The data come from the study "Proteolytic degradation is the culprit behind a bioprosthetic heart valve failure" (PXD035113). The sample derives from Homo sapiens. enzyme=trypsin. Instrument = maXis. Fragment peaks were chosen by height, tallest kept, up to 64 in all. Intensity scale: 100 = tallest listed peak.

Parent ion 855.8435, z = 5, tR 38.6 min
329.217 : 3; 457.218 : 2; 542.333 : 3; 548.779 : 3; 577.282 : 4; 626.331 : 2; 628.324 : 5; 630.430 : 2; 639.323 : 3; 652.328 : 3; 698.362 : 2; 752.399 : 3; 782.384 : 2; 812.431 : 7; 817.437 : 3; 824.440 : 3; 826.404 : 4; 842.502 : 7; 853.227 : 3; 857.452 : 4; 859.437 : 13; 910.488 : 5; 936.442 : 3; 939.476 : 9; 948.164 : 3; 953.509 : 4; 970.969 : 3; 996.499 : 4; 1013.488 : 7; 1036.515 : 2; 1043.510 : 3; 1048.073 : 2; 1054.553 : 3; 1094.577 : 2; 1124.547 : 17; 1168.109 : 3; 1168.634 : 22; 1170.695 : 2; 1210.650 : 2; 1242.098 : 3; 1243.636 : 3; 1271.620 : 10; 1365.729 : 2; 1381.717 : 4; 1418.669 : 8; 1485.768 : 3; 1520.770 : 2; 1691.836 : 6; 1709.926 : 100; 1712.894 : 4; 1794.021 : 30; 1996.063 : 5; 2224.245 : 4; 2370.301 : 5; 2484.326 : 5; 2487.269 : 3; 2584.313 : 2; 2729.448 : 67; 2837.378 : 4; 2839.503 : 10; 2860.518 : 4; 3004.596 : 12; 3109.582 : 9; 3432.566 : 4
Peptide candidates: {"MSAQTHGLLGQFFQPFDFKVSDIRPGSDPTKPDATLVVK": "fairly confident"}
Mods: none
Error: -0.5 ppm
Cleavages seen: 14 of 38
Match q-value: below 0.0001
Species: Homo sapiens
Neutral mass: 4274.181 Da
Order taken from the database: M1-L8, P15-D17, F18-K19, S21-D22, I23-D28, P29-K31, P32-D33, A34-K39
Assignments:
m/z 630.430: y6
m/z 826.404: b8
m/z 842.502: y8
m/z 910.488: y25³⁺
m/z 939.476: b9
m/z 996.499: b10
m/z 1036.515: b28³⁺
m/z 1048.073: y20²⁺
m/z 1124.547: b11
m/z 1243.636: a12
m/z 1271.620: b12
m/z 1418.669: b13
m/z 1794.021: y17
m/z 1996.063: y19
m/z 2370.301: y22
m/z 2729.448: y25
m/z 2839.503: y26-H2O
m/z 3004.596: y27